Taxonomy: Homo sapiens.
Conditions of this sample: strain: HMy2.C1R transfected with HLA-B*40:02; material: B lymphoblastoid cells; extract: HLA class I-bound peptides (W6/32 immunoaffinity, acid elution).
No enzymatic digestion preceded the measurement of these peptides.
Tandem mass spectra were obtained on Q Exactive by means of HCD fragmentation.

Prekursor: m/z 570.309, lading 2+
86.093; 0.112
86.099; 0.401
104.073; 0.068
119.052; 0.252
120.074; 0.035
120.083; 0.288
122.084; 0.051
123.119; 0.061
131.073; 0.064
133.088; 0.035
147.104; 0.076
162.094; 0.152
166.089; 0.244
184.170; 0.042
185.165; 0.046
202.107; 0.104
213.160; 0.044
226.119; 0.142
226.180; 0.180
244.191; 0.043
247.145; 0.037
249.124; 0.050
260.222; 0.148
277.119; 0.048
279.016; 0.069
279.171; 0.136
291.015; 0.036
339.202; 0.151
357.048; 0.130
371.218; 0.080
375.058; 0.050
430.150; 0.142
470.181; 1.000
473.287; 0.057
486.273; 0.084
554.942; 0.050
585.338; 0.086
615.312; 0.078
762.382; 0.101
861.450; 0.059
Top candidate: FEPQIFVIF (confidence 99%)
Modified residues: none | Bonds covered: 5 of 8 | Protein's organism: Homo sapiens | Observed mass: 1138.603 Da
Matched peaks: 120.083 imm(F) | 166.089 y1 | 339.202 int PQI | 279.171 y2 | 762.382 b6 | 585.338 int PQIFV | 486.273 int PQIF | 615.312 b5 | 861.450 b7 | 249.124 a2 | 277.119 b2